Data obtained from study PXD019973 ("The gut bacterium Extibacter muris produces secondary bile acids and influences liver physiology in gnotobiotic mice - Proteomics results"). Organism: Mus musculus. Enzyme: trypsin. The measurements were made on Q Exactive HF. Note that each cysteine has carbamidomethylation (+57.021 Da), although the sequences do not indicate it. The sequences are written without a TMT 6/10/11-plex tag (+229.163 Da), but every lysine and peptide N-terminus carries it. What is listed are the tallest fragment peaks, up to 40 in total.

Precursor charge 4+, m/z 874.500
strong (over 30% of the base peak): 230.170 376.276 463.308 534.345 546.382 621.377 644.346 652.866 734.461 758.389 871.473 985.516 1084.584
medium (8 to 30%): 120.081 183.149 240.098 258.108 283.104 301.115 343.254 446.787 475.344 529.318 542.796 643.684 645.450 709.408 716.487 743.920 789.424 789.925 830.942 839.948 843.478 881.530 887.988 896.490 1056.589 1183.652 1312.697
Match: ASFKPAEDLCTLHVAPILDNQAVAVK
P(correct): 0.90
Close rivals: none found
PTMs: only the fixed ones | Chemical formula: C149[13C]12H263N36[15N]3O44S | Monoisotopic mass: 3493.9575 Da | Share of listed intensity explained: 41% | Bonds covered: 12 of 25 | Species: Mus musculus | Measured neutral mass: 3493.971 Da | Stretches of unproven order: A1-K4, P5-D8, V14-Q21
Fragment matches: [(120.08, "F immonium"), (230.17, "whole tag"), (376.28, "y1"), (446.79, "b4++"), (475.34, "y2"), (546.38, "y3"), (643.68, "b13+++"), (645.45, "y4"), (652.87, "b8++"), (709.41, "b9++"), (716.49, "y5"), (789.42, "b10++"), (789.93, "b10++ 13C"), (830.94, "b11-H2O++"), (839.95, "b11++"), (896.49, "b12++"), (1056.59, "y8-NH3")]
Probably mixed in: LGEDNINVVEGNEQFISASK (3+, m/z 874.46): y2 463.31, b3 529.32, y3 534.35, y4 621.38, b4 644.35, y5 734.46, b5 758.39, b6 871.47, y6 881.53, b7 985.52, b8 1084.58, b9 1183.65, b10 1312.70